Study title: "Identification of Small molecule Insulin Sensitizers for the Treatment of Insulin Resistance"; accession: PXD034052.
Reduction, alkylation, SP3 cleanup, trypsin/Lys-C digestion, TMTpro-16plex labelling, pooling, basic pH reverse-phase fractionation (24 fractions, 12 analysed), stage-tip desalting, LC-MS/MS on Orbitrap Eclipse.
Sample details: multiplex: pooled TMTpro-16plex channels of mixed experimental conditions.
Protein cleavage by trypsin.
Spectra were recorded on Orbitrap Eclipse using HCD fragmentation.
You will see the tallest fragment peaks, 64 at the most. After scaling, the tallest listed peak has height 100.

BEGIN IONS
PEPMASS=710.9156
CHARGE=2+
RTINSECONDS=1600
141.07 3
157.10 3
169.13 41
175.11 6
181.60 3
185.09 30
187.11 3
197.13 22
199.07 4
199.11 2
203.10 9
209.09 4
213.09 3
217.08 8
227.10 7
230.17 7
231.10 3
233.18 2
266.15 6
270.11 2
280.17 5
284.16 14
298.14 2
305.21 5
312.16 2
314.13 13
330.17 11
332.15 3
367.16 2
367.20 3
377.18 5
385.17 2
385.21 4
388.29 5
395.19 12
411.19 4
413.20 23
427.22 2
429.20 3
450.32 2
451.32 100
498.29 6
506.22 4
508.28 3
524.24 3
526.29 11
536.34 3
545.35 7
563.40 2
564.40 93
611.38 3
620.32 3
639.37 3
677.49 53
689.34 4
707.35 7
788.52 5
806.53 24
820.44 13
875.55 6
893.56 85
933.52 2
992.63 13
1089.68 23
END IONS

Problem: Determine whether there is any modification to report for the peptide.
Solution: Yes, the peptide is modified: a TMTpro tag on K10.

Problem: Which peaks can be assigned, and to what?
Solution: 451.32 = y1 +K[+304.2071] | 564.40 = y2 +L | 677.49 = y3 +L | 806.53 = y4 +E | 893.56 = y5 +S | 992.63 = y6 +V | 1089.68 = y7 +P | 545.35 = y7++ | 203.10 = b2 +TT | 332.15 = b3 +E | 429.20 = b4 +P | 788.52 = y4-H2O | 875.55 = y5-H2O | 536.34 = y7-H2O++ | 185.09 = b2-H2O | 314.13 = b3-H2O | 411.19 = b4-H2O | 175.11 = a2 | 169.13 = PV-CO internal | 187.11 = VS internal | 197.13 = PV internal | 199.07 = SE-H2O internal | 199.11 = EP-CO internal | 209.09 = EP-H2O internal | 213.09 = TE-H2O internal | 217.08 = SE internal | 227.10 = EP internal | 231.10 = TE internal | 266.15 = PVS-H2O internal | 284.16 = PVS internal | 312.16 = SEL-H2O internal | 330.17 = SEL internal | 413.20 = EPVS internal | 427.22 = TEPV internal | 526.29 = PVSEL internal | 639.37 = PVSELL internal | 305.21 = tag ion

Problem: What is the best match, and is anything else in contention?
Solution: TTEPVSELLK[+304.2071]
P(correct): 99%
Could also be: none

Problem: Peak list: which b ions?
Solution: b2, b3 and b4.

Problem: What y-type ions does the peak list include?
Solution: y1, y2, y3, y4, y5, y6 and y7.